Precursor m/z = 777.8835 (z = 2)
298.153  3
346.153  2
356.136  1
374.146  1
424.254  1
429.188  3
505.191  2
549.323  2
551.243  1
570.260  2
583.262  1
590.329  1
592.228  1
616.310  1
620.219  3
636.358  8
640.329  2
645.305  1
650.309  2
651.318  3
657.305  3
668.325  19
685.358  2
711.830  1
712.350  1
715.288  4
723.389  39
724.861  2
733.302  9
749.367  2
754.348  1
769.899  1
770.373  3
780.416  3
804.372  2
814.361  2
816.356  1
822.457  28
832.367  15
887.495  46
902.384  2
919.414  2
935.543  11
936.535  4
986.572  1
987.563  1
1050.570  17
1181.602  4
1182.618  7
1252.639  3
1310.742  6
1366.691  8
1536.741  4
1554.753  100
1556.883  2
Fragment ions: a5 (346.153), b5-H2O (356.136), b5 (374.146), b6 (505.191), y4 (549.323), b7 (620.219), y5 (636.358), b13-H2O(2+) (645.305), b8-H2O (715.288), y6 (723.389), b8 (733.302), y14(2+) (749.367), a9 (804.372), b9-H2O (814.361), y7 (822.457), b9 (832.367), b10 (919.414), y8 (935.543), y9 (1050.570), y10 (1181.602), y11 (1252.639), y13 (1366.691), precursor (1554.753)
Top hit: GMGGAMDLVSSSK(hib)TK - 0.90
Modified residues: hydroxyisobutyrylation on K13; Molecular formula: C63H111N17O24S2; Matched intensity: 67%; Backbone bonds with an ion: 10 of 14; Source protein: Succinyl-CoA:3-ketoacid coenzyme A transferase 1, mitochondrial (Oxct1, Q9D0K2); Residues: 422-436

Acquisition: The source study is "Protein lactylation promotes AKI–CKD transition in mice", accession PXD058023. Sample from Mus musculus. The sample: material: kidney. The protease used was trypsin. Tandem mass spectra were obtained on timsTOF Pro. Note that fragments of known charge are reported as if singly charged.